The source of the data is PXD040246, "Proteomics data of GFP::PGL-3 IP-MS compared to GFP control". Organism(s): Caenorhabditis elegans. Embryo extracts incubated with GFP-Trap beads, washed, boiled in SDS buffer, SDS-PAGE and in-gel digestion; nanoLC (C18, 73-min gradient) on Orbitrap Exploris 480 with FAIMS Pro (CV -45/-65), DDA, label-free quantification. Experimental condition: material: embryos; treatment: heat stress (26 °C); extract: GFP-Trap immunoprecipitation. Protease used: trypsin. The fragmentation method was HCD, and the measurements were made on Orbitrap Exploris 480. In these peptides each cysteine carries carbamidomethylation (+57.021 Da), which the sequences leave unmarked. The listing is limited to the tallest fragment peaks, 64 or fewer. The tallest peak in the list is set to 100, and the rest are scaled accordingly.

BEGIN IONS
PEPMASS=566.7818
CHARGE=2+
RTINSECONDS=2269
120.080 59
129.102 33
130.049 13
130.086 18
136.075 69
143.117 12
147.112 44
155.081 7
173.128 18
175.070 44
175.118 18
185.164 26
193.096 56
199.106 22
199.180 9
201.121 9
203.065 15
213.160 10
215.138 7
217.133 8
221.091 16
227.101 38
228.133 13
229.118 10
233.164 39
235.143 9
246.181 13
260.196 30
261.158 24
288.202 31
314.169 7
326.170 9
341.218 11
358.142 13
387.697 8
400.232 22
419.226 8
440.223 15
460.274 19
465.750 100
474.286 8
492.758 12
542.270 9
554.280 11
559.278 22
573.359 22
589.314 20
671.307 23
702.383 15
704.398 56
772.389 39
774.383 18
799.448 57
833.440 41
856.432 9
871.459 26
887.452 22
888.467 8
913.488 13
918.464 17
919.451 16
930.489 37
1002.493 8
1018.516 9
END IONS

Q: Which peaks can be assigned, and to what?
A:
  147.112 y1+
  260.196 y2+
  460.274 y4+
  573.359 y5+
  704.398 y6+
  833.440 y7+
  930.489 y8+
  465.750 y8++
  203.065 b2+
  129.102 y1-H2O+
  130.086 y1-NH3+
  175.070 a2+
  314.169 LAE internal
  358.142 PEM internal
  671.307 PEMLAE internal

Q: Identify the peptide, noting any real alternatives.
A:
#1 DSPEMLAEIK - very strong